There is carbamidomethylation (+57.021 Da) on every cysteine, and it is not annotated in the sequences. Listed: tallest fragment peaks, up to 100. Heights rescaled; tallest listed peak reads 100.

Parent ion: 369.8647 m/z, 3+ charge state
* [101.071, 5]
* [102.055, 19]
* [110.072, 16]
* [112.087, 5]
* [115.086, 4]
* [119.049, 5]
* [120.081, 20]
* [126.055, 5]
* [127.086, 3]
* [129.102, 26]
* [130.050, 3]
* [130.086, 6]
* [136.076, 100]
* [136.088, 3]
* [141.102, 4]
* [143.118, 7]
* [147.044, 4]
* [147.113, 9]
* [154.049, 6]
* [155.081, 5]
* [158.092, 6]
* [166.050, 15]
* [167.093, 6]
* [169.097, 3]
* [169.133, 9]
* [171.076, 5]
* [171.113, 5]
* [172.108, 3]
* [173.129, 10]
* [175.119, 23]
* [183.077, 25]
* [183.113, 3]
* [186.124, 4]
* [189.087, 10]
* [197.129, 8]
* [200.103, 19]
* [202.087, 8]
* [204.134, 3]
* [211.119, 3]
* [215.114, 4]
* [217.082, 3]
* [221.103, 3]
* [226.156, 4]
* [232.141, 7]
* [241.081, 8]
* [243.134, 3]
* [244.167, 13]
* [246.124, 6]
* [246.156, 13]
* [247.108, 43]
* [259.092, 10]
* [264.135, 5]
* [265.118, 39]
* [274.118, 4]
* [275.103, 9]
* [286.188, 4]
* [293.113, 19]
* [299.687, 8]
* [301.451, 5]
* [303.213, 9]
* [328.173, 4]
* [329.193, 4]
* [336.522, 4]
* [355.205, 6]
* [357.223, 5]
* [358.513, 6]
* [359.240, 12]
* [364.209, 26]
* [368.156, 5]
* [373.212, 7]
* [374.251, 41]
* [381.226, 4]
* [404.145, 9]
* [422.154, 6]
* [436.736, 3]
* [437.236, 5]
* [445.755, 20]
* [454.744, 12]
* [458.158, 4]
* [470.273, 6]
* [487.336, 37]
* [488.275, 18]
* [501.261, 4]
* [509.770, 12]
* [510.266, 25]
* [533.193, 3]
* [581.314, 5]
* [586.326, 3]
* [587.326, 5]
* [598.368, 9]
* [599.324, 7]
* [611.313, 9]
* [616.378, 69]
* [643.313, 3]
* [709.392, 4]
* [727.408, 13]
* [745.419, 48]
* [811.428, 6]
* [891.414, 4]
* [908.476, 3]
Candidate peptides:
  AQYEELARK [probable]
  AQYEEIARK [unlikely]
Mass alone cannot separate the I and L versions.
Modified residues: none | Error: +0.2 ppm | Explained intensity: 59% | Bonds covered: 7 of 8 | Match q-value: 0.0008 | Measured neutral mass: 1106.572 Da | Order not fixed by the main ion series: A1-Q2
Fragment ions under the best match:
136.076: imm Y
616.378: y5
745.419: y6
374.251: y3
265.118: int(YE-CO)
487.336: y4
129.102: y1-H2O
364.209: y6-H2O(2+)
510.266: y8-NH3(2+)
183.077: b2-NH3
200.103: b2
293.113: int(YE)
102.055: imm E
727.408: y6-H2O
454.744: y7(2+)
509.770: y8-H2O(2+)
259.092: int(EE)
275.103: int(YE-H2O)
147.113: y1
303.213: y2
598.368: y5-H2O
404.145: int(YEE-H2O)
241.081: int(EE-H2O)
299.687: y5-H2O(2+)
373.212: y6(2+)
470.273: int(ELAR)
130.086: y1-NH3
422.154: int(YEE)
357.223: y3-NH3
112.087: imm R-NH3
101.071: imm Q
286.188: y2-NH3
172.108: a2
908.476: y7
243.134: int(EL)

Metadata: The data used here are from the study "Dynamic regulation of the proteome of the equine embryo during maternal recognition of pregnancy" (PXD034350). organism=Equus caballus. Sample conditions: material: embryo (conceptus). For digestion, trypsin was used. Note that the data were acquired on Q Exactive HF with HCD fragmentation.